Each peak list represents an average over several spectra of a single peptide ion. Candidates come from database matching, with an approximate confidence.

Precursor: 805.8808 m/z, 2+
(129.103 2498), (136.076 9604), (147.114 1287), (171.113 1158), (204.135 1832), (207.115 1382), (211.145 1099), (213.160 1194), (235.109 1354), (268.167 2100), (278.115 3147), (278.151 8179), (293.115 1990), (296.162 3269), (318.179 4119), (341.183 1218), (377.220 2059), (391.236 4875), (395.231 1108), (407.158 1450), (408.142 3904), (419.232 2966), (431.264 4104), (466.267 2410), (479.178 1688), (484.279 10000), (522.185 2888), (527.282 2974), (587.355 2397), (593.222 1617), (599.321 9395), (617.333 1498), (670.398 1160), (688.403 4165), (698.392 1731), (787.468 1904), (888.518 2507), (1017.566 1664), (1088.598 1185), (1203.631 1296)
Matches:
* AYE[Carboxy]DAETVTGVINGK 0.99
Theoretical neutral mass: 1609.7471 Da
Bond coverage: 12 of 14
Protein's organism: Escherichia coli
Ions assigned: y1-18 = 129.10, Imm-Y = 136.08, y1 = 147.11, y2 = 204.14, a2 = 207.12, b2 = 235.11, y3 = 318.18, b3 = 408.14, y4 = 431.26, y6 = 587.36, y7-18 = 670.40, y7 = 688.40, y8 = 787.47, y9 = 888.52, y10 = 1017.57, y11 = 1088.60, y12 = 1203.63

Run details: The sample is from Escherichia coli. For these spectra the fragmentation method was HCD.